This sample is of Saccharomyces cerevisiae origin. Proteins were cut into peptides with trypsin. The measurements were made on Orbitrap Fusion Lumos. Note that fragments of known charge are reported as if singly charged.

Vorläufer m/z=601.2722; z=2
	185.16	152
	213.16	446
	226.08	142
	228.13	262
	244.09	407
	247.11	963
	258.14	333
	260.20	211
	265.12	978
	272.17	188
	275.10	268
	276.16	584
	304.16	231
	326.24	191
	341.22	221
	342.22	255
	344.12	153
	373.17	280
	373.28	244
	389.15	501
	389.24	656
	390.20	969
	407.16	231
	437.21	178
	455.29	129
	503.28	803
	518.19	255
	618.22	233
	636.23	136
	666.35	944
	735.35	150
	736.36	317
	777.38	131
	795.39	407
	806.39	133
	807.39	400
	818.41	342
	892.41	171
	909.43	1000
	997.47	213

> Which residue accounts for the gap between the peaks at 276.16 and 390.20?
For a gap of 114.04, the match is asparagine (N), with residue mass 114.04.

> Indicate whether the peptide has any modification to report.
No, there is none to report.

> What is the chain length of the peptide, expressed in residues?
It contains 9 residues.

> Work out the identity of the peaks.
909.43 = y7; 265.12 = a2; 390.20 = y3; 666.35 = y5; 503.28 = y4; 276.16 = y2; 389.15 = b3-H2O; 795.39 = y6; 244.09 = int(NE); 258.14 = y2-H2O; 373.17 = y3-NH3; 275.10 = b2-H2O; 228.13 = int(IN); 518.19 = b4-H2O; 407.16 = b3; 892.41 = y7-NH3; 226.08 = int(NE-H2O); 777.38 = y6-H2O

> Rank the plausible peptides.
EYNEYINEK 99%

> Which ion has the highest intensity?
mz=909.43; ion=y7; description=the last 7 residues (NEYINEK), charge 1+

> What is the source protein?
Putative cyclin-dependent kinase inhibitor SPL2 (SPL2, P38839), residues 98 to 106.